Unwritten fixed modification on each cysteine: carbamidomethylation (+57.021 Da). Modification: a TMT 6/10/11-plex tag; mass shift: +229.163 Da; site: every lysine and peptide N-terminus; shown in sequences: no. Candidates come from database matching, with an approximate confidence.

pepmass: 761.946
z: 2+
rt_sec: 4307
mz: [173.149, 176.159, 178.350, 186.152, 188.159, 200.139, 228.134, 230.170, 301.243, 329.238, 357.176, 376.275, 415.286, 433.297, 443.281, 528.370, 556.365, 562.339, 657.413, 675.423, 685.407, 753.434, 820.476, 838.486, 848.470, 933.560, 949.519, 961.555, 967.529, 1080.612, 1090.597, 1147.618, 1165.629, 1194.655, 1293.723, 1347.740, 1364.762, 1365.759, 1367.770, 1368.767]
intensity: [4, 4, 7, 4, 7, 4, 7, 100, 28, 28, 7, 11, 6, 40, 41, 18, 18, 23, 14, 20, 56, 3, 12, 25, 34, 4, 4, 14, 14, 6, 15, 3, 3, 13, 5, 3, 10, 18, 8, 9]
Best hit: VNLEYLEGK
Chance of being right: 0.99
Other possibilities: none
Monoisotopic mass: 1521.8808 Da; Share of listed intensity explained: 87%; Residues whose order the peaks leave open: none
Peak annotations: NL-CO internal 200.139 | NL internal 228.134 | tag ion 230.170 | a1 301.243 | b1 329.238 | NLE internal 357.176 | y1 376.275 | a2 415.286 | y2 433.297 | b2 443.281 | a3 528.370 | b3 556.365 | y3 562.339 | y4-H2O 657.413 | y4 675.423 | b4 685.407 | p-NH3++ 753.434 | y5-H2O 820.476 | y5 838.486 | b5 848.470 | a6 933.560 | y6-H2O 949.519 | b6 961.555 | y6 967.529 | y7 1080.612 | b7 1090.597 | b8 1147.618 | y8 1194.655

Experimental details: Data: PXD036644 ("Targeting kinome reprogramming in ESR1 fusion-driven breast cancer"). Species in the dataset: Homo sapiens and Mus musculus. Proteins were cut into peptides with trypsin. The instrument in this experiment was LTQ Orbitrap; ions were fragmented by HCD.